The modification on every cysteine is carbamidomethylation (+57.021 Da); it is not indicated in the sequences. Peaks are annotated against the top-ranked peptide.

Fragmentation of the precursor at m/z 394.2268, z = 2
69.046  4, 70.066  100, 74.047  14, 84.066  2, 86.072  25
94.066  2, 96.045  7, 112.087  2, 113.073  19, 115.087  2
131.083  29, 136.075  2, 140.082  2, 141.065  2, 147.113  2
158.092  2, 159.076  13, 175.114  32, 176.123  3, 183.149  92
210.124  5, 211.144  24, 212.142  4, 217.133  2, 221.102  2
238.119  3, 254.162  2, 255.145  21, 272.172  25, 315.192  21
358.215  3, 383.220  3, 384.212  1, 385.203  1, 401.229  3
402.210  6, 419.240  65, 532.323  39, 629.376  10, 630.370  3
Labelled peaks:
272.172 y2
419.240 y3
532.323 y4
629.376 y5
315.192 y5++
159.076 b2
158.092 y1-NH3
254.162 y2-H2O
255.145 y2-NH3
401.229 y3-H2O
402.210 y3-NH3
141.065 b2-H2O
238.119 b3-H2O
131.083 a2
183.149 internal-PI-CO
211.144 internal-PI
358.215 internal-PIF
70.066 imm. P
112.087 imm. R-NH3
Shortlist: {"GTPIFPR": "very strong, 99%"}
Monoisotopic mass: 786.4388 Da
Share of listed intensity explained: 77%
Source protein: Methionine--tRNA ligase (metG, P67580)
Measured neutral mass: 786.439 Da
Order not shown by the fragments: G1-T2, P6-R7

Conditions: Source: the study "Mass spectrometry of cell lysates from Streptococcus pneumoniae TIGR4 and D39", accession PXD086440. The study's record names Streptococcus pneumoniae TIGR4 and Streptococcus pneumoniae D39. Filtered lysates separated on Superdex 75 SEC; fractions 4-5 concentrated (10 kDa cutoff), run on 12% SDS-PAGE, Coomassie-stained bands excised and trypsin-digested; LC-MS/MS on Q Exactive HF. Experimental condition: strain: TIGR4; genotype: wild type; material: cell lysate; extract: size-exclusion fractions 4-5, >10 kDa, SDS-PAGE band. enzyme=trypsin. Measured on Q Exactive HF.